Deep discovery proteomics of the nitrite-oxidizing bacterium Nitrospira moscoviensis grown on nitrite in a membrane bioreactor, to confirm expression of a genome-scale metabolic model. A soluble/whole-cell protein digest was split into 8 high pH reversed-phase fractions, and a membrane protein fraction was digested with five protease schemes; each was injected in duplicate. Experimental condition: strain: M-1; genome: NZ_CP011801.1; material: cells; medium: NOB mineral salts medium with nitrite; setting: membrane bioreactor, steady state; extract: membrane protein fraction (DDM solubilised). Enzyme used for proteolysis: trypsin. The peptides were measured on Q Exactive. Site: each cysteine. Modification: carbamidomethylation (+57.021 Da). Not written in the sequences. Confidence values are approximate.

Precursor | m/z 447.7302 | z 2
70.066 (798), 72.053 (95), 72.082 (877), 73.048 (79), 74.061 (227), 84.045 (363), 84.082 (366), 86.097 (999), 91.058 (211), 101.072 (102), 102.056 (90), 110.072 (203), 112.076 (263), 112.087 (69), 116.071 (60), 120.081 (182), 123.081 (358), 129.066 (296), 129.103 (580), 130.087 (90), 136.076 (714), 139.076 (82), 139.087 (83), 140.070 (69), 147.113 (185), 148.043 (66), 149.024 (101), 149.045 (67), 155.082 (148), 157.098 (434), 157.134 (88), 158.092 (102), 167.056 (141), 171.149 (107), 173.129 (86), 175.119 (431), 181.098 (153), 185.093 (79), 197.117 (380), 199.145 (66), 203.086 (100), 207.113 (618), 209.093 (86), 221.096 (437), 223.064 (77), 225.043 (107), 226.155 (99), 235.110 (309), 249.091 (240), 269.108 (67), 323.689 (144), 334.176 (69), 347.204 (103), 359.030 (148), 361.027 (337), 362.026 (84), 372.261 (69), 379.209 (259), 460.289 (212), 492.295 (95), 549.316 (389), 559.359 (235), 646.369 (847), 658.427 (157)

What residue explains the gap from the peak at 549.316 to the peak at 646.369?
Taking the difference yields 97.053, in agreement with proline (P), residue mass 97.053.

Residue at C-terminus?
It is arginine (R).

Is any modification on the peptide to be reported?
Yes. Modification entry: oxidation on M1.

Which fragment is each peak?
  175.119 y1
  379.209 y3
  492.295 y4
  549.316 y5
  646.369 y6
  323.689 y6++
  249.091 b2
  158.092 y1-NH3
  185.093 b2-CH4SO
  221.096 a2
  70.066 imm P
  74.061 imm T
  86.097 imm L/I
  112.087 imm R-NH3
  120.081 imm F

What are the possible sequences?
- M(+15.99)TPGIGFR	99%

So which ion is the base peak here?
The peak at m/z 86.097 is assigned to imm L/I, which represents the immonium ion of leucine or isoleucine.